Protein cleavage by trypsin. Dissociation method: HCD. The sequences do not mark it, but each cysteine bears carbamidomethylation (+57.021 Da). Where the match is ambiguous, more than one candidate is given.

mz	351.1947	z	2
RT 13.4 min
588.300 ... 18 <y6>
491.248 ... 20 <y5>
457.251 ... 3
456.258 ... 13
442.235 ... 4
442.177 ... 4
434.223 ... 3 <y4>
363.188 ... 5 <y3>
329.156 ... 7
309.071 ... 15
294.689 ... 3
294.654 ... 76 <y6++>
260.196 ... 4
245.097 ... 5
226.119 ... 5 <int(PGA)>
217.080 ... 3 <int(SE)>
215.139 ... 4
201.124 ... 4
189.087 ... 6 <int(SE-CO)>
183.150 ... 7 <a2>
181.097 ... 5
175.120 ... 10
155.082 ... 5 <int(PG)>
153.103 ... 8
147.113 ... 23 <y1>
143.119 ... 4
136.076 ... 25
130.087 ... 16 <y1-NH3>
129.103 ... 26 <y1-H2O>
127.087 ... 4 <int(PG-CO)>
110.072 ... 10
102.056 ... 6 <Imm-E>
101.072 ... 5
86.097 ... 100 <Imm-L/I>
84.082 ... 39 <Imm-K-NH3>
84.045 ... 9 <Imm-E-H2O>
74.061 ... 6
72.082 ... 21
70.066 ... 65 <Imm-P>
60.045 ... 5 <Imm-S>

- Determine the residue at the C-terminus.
  Lysine, symbol K.

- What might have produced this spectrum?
  LPGASEK (prob. 98%)

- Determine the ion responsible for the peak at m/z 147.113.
  What appears at m/z 147.113 is y1, namely the last residue (K), charge 1+.

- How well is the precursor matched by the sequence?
  That is an error of -1.0 ppm, since the calculated m/z is 351.1951.

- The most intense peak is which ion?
  The peak at m/z 86.097 is Imm-L/I: the immonium ion of leucine or isoleucine.